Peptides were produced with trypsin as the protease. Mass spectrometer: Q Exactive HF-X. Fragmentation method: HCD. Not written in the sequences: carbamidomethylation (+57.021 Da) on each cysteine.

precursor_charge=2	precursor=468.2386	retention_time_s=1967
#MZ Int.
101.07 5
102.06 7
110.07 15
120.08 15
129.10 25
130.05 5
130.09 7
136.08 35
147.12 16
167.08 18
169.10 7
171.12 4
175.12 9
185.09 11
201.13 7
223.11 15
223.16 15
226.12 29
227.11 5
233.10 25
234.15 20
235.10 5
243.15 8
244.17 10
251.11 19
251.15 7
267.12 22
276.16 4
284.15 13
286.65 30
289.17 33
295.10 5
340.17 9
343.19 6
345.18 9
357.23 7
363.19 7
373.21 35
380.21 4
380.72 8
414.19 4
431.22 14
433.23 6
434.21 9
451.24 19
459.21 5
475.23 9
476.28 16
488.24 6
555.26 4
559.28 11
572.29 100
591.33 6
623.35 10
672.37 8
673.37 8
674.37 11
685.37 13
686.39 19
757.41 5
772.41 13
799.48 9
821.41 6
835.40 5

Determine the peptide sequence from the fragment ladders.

A precursor at m/z 468.2386 with charge 2+ means a neutral mass of 934.463 Da.

Here is the y series, read from the C-terminus and starting from water plus a proton (19.018):
y1 175.12: +156.10 = R
y2 289.17: +114.05 = N
y(n) 475.23: +186.06 = a gap consistent with W, or A + D, or E + G
y(n) 572.29: +97.06 = P
y(n) 685.37: +113.08 = L/I
y(n) 772.41: +87.04 = S
The gap from the last y ion to the whole peptide (MH+) is 163.06, which corresponds to Y

So far the sequence reads YSLP(186.06 Da)NR, with masses in place of the unread parts. Each L may be isoleucine.

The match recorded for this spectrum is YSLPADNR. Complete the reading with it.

The gap of 186.06 is AD, calculated 186.064.
The peptide's calculated mass is 934.451 Da.

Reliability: high, 99%
Peak labels: 175.12 -> y1; 289.17 -> y2; 475.23 -> y4; 572.29 -> y5; 286.65 -> y5^2; 685.37 -> y6; 343.19 -> y6^2; 772.41 -> y7; 251.11 -> b2; 555.26 -> y5-NH3; 233.10 -> b2-H2O; 223.11 -> a2; 136.08 -> imm. Y